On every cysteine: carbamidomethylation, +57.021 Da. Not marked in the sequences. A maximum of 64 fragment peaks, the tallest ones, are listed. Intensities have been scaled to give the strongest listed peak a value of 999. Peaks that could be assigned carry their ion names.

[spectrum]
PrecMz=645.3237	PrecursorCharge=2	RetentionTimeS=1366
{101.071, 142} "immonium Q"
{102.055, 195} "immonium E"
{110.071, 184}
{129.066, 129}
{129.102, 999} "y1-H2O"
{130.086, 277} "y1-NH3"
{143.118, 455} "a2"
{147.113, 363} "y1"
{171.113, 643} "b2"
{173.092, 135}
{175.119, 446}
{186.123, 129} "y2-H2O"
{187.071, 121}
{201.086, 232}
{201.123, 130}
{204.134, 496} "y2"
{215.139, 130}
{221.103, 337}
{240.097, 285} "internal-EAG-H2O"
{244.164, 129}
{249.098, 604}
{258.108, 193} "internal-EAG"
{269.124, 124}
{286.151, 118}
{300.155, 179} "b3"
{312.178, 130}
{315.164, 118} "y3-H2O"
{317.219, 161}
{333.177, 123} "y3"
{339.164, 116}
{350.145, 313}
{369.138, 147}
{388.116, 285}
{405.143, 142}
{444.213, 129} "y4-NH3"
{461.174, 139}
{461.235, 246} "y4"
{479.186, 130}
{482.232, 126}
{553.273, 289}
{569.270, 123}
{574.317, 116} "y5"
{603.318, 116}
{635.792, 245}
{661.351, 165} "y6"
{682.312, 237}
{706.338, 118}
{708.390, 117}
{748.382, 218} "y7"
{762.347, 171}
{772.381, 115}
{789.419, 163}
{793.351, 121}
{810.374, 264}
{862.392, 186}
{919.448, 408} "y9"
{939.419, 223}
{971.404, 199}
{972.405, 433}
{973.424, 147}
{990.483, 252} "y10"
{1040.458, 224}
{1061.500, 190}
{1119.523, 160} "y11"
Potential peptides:
- VAEAGNSSIQEGK - confident
Chemical formula: C52H88N16O22
Error: +5.4 ppm
Explained intensity: 43%
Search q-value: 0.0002
Observed mass: 1288.633 Da
Stretches of unproven order: V1-A2, G5-N6

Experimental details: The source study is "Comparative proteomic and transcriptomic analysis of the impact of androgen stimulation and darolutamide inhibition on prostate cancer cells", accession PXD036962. Sample organism: Homo sapiens. Androgen-sensitive VCaP prostate cancer cells were stimulated with the synthetic androgen R1881 and treated with the AR antagonist darolutamide, and profiled by label-free proteomics at two time points. The study compares protein responses with transcript responses to androgen stimulation and AR inhibition. Sample details: strain: VCaP; material: prostate cancer cell line. The proteins had been digested by trypsin. Acquired on Q Exactive Plus with HCD.